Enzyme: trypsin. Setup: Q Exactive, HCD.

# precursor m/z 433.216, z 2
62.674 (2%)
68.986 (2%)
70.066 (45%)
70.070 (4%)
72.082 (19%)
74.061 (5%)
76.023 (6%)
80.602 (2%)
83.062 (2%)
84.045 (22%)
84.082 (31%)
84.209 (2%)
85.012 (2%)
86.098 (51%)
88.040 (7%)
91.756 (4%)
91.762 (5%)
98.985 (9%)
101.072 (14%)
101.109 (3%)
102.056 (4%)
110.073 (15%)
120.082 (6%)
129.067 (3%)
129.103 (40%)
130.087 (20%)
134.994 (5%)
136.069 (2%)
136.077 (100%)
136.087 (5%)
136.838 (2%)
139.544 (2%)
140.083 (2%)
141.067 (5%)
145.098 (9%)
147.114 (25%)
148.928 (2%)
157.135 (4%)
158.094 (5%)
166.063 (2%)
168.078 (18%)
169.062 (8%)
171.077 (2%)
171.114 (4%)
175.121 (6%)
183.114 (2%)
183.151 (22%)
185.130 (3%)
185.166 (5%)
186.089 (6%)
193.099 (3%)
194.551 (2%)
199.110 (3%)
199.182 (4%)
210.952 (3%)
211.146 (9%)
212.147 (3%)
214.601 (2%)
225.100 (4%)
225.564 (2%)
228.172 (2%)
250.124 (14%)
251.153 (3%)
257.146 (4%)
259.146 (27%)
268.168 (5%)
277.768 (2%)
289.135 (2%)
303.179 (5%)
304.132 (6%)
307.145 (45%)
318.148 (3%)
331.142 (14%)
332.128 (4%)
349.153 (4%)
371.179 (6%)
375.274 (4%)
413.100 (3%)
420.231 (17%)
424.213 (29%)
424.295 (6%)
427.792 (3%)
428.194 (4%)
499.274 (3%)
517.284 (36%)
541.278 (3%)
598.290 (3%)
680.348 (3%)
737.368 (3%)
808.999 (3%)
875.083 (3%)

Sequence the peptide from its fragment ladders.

Precursor m/z 433.216, charge 2+, neutral mass 864.417 Da.

y series | from C-terminus | start H2O + H+ (19.018):
y1 147.114: +128.096 = K
y2 250.124: +103.010 = C
y3 307.145: +57.021 = G
y4 420.231: +113.086 = L/I
y5 517.284: +97.053 = P
y6 680.348: +163.064 = Y
y7 737.368: +57.020 = G
Whole peptide (MH+) minus the last y ion: 128.06 = Q

From a start of one proton (1.007), the b ions read from the N-terminal end:
b2 186.089: +185.082 = tentatively A + N, or G + Q, order unknown
b3 349.153: +163.064 = Y

It matches QGYPIGCK, which is 864.416 Da by calculation. The ladders do not distinguish L from I.

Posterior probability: 99%
Matched peaks: 136.077 [Y immonium] | 86.098 [L/I immonium] | 70.066 [P immonium] | 307.145 [y3] | 129.103 [y1-H2O] | 517.284 [y5] | 84.082 [K-NH3 immonium] | 424.213 [parent-H2O²⁺] | 259.146 [y5²⁺] | 147.114 [y1] | 183.151 [internal PI-CO] | 84.045 [Q-NH3 immonium] | 130.087 [y1-NH3] | 168.078 [b2-H2O] | 420.231 [y4] | 101.072 [a1] | 250.124 [y2] | 331.142 [b3-H2O] | 211.146 [internal PI] | 169.062 [b2-NH3] | 186.089 [b2] | 371.179 [internal PIGC] | 268.168 [internal PIG] | 158.094 [a2] | 349.153 [b3] | 171.114 [internal IG] | 332.128 [b3-NH3] | 428.194 [b4-H2O] | 737.368 [y7] | 101.109 [K immonium] | 318.148 [internal GYP] | 680.348 [y6] | 541.278 [b5-H2O] | 289.135 [y3-H2O]